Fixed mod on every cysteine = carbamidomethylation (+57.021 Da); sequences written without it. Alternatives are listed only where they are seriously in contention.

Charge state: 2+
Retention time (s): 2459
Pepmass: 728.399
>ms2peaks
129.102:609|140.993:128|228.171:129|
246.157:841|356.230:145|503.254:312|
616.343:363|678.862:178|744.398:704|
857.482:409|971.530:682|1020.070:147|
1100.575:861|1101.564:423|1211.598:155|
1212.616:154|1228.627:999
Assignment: VKQENIQLAADAR [very strong, 99%]
Mods: none | Elemental formula: C61H106N20O21 | Calculated mass: 1454.7841 Da | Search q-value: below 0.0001 | Observed mass: 1454.783 Da | Residues whose order the peaks leave open: A9-D11, A12-R13
Fragment annotation:
m/z 228.171: b2
m/z 246.157: y2
m/z 356.230: b3
m/z 503.254: y5
m/z 616.343: y6
m/z 678.862: y12++
m/z 744.398: y7
m/z 857.482: y8
m/z 971.530: y9
m/z 1100.575: y10
m/z 1211.598: y11-NH3
m/z 1228.627: y11

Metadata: Sample source (organism): Homo sapiens. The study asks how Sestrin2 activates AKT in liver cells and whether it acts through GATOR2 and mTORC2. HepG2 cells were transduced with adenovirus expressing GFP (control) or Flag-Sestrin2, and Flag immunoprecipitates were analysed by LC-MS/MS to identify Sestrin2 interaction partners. Recorded for this sample: strain: HepG2; material: cell lysate; extract: anti-Flag pull-down; time: 24 h after adenovirus. The protein sample was treated with trypsin for digestion. The fragmentation method was HCD, and the measurements were made on Orbitrap Fusion.